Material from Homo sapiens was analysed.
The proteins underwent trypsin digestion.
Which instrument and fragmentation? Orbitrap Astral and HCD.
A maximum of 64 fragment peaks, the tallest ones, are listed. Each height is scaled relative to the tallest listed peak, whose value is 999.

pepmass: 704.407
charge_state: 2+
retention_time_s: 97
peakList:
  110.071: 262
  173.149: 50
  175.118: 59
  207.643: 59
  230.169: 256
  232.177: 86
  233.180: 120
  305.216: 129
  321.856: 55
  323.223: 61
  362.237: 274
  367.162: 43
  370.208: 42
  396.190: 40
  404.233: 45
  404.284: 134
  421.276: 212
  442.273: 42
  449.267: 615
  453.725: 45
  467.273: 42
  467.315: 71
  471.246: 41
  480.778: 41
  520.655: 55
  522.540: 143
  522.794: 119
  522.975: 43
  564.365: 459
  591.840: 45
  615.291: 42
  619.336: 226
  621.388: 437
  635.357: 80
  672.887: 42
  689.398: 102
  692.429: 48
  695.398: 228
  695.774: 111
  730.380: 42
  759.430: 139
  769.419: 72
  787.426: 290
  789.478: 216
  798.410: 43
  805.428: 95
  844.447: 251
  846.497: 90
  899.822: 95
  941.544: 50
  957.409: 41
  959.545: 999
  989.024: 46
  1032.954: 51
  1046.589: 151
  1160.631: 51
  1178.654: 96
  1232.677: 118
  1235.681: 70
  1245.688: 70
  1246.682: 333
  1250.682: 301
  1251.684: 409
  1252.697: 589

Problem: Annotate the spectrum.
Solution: y2 564.37; y3 621.39; y4 692.43; y5 789.48; y6 846.50; y7 959.55; b1 362.24; b2 449.27; b4 619.34; b6 787.43; b7 844.45; b6-H2O 769.42; a2 421.28; a6 759.43; precursor-H2O^2 695.40; int P(ox)GPAG 396.19; cleaved tag 305.22

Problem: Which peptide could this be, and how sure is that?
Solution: (tmtpro)-GSP(ox)GPAGP(ox)K(tmtpro)
Probability: 0.90

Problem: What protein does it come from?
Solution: Collagen alpha-1(I) chain (COL1A1, P02452), residues 512 to 520.